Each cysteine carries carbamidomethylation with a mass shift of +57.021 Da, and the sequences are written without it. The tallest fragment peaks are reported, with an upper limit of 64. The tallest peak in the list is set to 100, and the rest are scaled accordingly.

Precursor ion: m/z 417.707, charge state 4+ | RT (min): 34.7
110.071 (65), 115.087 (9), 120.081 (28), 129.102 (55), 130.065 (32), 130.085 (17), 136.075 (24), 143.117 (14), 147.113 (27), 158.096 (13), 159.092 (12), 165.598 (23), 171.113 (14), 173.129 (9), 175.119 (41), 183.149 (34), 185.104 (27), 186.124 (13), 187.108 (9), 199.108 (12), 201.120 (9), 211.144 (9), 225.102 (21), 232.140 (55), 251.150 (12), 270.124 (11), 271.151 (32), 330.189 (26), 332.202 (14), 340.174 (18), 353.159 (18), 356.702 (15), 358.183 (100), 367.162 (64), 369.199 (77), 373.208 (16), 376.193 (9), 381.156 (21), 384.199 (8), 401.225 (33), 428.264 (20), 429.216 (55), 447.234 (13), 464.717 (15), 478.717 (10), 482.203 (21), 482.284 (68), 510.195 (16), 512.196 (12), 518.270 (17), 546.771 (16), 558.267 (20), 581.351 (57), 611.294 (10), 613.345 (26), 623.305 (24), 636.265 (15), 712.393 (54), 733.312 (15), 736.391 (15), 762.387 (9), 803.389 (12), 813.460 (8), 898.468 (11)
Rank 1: RNSAEET(-18.01)WMVIHGR, probability 0.60; or RNSAEE(-18.01)TWMVIHGR, probability 0.25; or something unlisted, probability 0.15
Taxon: Mus musculus | Measured neutral mass: 1666.799 Da
Fragment ions (best match):
110.071 65 Imm-H
115.087 9 ?
120.081 28 ?
129.102 55 ?
130.065 32 ?
130.085 17 ?
136.075 24 ?
143.117 14 ?
147.113 27 ?
158.096 13 ?
159.092 12 Imm-W
165.598 23 ?
171.113 14 ?
173.129 9 ?
175.119 41 y1
183.149 34 ?
185.104 27 y3^2
186.124 13 ?
187.108 9 ?
199.108 12 ?
201.120 9 ?
211.144 9 ?
225.102 21 ?
232.140 55 y2
251.150 12 int. IH
270.124 11 int. T(-18.01)W
271.151 32 b2
330.189 26 a3
332.202 14 ?
340.174 18 b3-18
353.159 18 ?
356.702 15 y6^2
358.183 100 b3
367.162 64 ?
369.199 77 y3
373.208 16 ?
376.193 9 ?
381.156 21 ?
384.199 8 ?
401.225 33 a4
428.264 20 ?
429.216 55 b4
447.234 13 ?
464.717 15 ?
478.717 10 b8^2
482.203 21 ?
482.284 68 y4
510.195 16 ?
512.196 12 ?
518.270 17 ?
546.771 16 y9-18^2
558.267 20 b5
581.351 57 y5
611.294 10 y10-18^2
613.345 26 ?
623.305 24 ?
636.265 15 ?
712.393 54 y6
733.312 15 ?
736.391 15 ?
762.387 9 ?
803.389 12 ?
813.460 8 ?
898.468 11 y7

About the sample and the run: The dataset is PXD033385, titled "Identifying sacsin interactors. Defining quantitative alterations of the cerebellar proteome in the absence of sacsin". Species listed for the study: Homo sapiens and Mus musculus. Sample conditions: strain: C57BL/6; material: cerebellum; genotype: wild type; extract: whole tissue lysate (8 M urea); method: Orbitrap Exploris 480. Cleaved with trypsin. Fragmentation: HCD.